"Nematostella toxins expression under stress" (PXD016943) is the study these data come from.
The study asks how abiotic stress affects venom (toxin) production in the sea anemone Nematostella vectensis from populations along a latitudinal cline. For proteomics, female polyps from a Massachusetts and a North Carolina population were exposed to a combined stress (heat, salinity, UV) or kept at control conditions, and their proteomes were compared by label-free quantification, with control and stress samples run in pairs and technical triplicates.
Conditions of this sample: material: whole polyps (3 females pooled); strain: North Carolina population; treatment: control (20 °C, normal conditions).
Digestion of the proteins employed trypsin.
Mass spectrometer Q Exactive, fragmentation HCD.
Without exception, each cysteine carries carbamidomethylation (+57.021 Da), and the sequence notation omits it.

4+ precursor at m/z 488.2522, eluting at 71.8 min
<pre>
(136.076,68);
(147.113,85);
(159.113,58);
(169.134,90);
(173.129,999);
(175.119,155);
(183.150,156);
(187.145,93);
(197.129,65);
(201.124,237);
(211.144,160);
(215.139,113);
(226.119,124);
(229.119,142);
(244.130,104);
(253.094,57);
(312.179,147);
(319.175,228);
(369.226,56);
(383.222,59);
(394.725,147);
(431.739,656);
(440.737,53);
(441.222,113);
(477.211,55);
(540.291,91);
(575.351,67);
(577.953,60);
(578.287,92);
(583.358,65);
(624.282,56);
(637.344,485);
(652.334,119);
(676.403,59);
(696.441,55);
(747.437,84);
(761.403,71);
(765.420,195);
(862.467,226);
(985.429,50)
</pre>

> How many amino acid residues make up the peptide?
16 residues long.

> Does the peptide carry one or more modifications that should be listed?
Negative.

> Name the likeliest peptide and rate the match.
TVELDHFLDDKPVEHR
Match confidence: 0.99
Alternatives: -

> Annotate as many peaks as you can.
- 175.119: y1+
- 312.179: y2+
- 441.222: y3+
- 540.291: y4+
- 637.344: y5+
- 319.175: y5++
- 383.222: y6++
- 440.737: y7++
- 201.124: b2+
- 173.129: a2+
- 169.134: int PV-CO
- 197.129: int PV
- 229.119: int VE
- 244.130: int DK
- 253.094: int DH